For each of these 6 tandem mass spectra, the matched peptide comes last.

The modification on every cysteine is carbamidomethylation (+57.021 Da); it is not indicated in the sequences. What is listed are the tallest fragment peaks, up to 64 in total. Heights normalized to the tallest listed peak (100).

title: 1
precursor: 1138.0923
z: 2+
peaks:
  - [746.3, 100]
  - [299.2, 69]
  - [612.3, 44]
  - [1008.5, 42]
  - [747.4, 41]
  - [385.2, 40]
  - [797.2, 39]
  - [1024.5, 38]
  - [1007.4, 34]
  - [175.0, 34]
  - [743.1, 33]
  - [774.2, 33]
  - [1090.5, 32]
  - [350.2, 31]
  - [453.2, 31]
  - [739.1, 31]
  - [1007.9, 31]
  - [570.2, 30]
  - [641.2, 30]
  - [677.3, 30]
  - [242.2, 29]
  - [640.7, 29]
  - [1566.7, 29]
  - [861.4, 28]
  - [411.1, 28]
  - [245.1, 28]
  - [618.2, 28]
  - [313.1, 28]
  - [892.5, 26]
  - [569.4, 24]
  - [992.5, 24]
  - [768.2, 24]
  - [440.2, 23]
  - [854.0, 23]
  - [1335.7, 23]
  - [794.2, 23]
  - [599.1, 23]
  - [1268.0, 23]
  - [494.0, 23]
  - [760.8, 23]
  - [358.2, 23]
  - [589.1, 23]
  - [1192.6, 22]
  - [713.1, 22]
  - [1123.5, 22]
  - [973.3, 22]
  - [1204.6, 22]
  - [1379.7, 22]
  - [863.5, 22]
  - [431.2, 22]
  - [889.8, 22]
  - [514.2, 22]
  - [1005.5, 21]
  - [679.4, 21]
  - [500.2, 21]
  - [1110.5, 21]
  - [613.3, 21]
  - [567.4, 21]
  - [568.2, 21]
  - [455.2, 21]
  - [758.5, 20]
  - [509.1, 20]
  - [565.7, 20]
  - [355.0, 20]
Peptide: QLGIPFIGDMLTQDPLFVDR (prob. 0.90)
Marked peaks: 175.0 = y1, 242.2 = b2, 299.2 = b3, 509.1 = b5, 746.3 = y6, 747.4 = y6+i, 861.4 = y7, 1090.5 = y9

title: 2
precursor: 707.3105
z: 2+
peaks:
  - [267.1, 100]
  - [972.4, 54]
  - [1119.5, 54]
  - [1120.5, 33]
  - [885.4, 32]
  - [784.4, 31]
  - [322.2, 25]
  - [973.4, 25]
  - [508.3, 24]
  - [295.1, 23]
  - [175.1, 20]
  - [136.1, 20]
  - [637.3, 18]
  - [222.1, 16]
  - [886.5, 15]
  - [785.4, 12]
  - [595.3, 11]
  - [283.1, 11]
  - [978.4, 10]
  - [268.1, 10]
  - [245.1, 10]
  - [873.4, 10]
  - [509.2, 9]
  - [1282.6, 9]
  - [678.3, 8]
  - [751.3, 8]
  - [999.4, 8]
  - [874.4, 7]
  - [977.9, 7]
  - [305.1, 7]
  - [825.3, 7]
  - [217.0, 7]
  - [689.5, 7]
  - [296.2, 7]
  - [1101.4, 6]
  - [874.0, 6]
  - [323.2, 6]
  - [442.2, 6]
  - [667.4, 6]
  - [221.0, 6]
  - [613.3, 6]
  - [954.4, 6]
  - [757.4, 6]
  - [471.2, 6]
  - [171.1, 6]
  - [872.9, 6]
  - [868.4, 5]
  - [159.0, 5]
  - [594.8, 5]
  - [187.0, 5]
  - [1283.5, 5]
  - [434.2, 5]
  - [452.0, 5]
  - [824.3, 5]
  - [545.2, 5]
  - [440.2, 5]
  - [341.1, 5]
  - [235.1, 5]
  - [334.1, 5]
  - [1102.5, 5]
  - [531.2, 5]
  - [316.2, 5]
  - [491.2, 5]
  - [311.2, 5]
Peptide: MYFSTFEGEFR (prob. 0.99)
Marked peaks: 136.1 = Y immonium, 175.1 = y1, 267.1 = a2, 295.1 = b2, 305.1 = y2-17, 322.2 = y2, 442.2 = b3, 491.2 = y4-17, 508.3 = y4, 509.2 = y4+i, 637.3 = y5, 784.4 = y6, 785.4 = y6+i, 868.4 = y7-17, 885.4 = y7, 886.5 = y7+i, 954.4 = y8-18, 972.4 = y8, 973.4 = y8+i, 1101.4 = y9-18, 1119.5 = y9, 1120.5 = y9+i, 1282.6 = y10, 1283.5 = y10+i

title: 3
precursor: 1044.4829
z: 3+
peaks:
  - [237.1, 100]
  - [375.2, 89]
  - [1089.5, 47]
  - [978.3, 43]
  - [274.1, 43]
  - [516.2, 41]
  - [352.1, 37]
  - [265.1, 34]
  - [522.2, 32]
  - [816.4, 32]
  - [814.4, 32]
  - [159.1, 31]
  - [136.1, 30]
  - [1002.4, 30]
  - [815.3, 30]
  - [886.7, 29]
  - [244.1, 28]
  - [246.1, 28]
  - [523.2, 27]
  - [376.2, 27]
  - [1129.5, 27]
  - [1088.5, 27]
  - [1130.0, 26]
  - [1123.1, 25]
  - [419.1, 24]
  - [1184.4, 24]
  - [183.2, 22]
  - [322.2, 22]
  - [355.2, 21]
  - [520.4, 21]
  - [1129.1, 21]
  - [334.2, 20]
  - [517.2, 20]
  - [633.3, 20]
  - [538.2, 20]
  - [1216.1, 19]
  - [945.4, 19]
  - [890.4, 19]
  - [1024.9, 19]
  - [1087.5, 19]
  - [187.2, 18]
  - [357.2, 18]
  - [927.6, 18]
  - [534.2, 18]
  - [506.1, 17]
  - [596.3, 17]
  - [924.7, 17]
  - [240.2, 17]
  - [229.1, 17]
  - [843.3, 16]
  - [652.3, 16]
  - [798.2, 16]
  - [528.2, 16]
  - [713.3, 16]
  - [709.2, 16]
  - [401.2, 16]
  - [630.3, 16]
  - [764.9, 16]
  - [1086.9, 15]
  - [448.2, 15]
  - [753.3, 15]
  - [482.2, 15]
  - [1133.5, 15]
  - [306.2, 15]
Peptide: TYSWYSSPLGTAFNDKEQEIYEFPMK (prob. 0.90)
Marked peaks: 136.1 = Y immonium, 159.1 = W immonium, 237.1 = a2, 265.1 = b2, 334.2 = b3-18, 352.1 = b3, 357.2 = y3-18, 375.2 = y3, 376.2 = y3+i, 522.2 = y4, 538.2 = b4, 633.3 = y5-18, 753.3 = y19^3, 814.4 = y6, 927.6 = y7 or y23^3, 1129.5 = y19^2, 1184.4 = y9, 1216.1 = y21^2

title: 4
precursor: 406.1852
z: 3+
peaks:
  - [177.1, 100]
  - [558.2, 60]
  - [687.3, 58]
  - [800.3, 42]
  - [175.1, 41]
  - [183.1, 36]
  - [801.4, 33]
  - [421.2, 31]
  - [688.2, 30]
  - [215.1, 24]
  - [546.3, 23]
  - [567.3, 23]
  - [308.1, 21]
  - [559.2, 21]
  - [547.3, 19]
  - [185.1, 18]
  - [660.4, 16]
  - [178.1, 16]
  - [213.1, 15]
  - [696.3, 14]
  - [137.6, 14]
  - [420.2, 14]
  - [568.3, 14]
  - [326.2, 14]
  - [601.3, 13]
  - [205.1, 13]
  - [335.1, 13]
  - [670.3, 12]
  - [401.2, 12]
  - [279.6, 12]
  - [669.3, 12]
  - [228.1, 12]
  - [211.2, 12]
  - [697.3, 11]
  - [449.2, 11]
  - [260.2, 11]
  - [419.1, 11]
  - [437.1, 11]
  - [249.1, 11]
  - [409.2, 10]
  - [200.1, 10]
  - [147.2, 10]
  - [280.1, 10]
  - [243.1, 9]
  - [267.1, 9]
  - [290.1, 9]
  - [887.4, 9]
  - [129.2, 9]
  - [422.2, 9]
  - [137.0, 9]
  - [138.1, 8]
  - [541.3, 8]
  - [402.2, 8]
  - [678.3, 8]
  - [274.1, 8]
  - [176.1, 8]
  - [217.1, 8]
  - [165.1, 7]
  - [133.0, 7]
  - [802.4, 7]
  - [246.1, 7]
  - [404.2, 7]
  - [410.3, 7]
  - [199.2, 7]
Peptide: GFDPLEHMDR (prob. 0.99)
Marked peaks: 175.1 = y1, 177.1 = a2, 205.1 = b2, 211.2 = y3^2, 279.6 = y4^2, 290.1 = y2, 401.2 = y6^2, 404.2 = y3-17, 421.2 = y3, 422.2 = y3+i, 449.2 = y7^2, 541.3 = y4-17, 558.2 = y4, 559.2 = y4+i, 669.3 = y5-18, 670.3 = y5-17, 687.3 = y5, 688.2 = y5+i, 800.3 = y6

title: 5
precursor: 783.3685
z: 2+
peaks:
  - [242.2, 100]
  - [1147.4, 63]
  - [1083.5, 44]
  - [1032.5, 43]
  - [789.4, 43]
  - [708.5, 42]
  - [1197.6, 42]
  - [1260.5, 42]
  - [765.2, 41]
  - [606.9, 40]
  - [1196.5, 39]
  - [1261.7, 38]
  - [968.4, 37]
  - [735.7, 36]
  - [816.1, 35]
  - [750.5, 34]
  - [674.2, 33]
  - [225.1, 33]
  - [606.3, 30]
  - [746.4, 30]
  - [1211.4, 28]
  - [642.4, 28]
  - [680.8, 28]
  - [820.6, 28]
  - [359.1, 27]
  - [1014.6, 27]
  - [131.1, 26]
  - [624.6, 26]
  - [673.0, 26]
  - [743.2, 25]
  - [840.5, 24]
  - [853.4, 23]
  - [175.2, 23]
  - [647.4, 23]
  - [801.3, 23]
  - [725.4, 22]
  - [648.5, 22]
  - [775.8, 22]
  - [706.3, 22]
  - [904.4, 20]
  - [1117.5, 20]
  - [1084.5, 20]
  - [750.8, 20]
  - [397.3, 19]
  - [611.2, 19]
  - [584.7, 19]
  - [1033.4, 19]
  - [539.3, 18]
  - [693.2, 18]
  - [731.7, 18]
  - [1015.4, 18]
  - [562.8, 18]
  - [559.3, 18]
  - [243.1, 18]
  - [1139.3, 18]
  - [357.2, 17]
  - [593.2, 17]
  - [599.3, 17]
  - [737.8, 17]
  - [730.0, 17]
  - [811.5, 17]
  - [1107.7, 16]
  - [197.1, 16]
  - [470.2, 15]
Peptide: LQIDQDM(ox)M(ox)AELAR (prob. 0.99)
Marked peaks: 175.2 = y1, 225.1 = b2-17, 242.2 = b2, 359.1 = y3, 470.2 = b4, 559.3 = y5, 606.3 = y10^2, 706.3 = y6, 853.4 = y7, 968.4 = y8, 1211.4 = y10

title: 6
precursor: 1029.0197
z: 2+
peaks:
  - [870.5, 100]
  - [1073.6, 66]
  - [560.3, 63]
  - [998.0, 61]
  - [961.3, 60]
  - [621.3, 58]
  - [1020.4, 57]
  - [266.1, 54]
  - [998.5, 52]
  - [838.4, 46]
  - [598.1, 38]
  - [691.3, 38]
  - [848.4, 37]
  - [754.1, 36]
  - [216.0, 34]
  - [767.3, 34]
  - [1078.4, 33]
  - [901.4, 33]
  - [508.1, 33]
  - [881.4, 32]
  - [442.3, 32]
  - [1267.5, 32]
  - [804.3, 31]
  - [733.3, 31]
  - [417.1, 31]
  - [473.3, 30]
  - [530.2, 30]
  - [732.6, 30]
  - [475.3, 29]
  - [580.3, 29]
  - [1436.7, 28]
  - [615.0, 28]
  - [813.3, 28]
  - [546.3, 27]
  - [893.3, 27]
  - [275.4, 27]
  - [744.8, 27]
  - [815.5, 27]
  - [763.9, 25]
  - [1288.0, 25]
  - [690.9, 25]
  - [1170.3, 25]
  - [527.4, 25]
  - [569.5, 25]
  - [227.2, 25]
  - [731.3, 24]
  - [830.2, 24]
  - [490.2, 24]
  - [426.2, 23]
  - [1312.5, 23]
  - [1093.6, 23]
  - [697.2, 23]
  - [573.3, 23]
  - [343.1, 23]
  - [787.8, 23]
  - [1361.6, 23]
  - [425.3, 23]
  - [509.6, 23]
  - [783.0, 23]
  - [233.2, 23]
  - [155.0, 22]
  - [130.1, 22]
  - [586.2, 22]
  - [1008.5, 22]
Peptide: HQQNILGEQEIYESQLK (prob. 0.90)
Marked peaks: 130.1 = y1-17, 266.1 = b2, 475.3 = y4, 490.2 = b4-18, 508.1 = b4, 569.5 = y9^2, 586.2 = y5-18, 621.3 = b5, 767.3 = y6, 1436.7 = y12

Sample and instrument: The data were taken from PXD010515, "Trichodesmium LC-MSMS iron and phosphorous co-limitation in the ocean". The sample is from Trichodesmium erythraeum IMS101. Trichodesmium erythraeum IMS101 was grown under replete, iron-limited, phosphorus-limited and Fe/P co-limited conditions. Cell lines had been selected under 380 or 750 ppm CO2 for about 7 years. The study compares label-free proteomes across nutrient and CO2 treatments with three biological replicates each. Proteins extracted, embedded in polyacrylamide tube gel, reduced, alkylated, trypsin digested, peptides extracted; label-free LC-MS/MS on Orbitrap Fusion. Experimental condition: strain: IMS101. Enzyme used for proteolysis: trypsin. The instrument was Orbitrap Fusion. Fragment masses are of low resolution, good to about 0.5 m/z.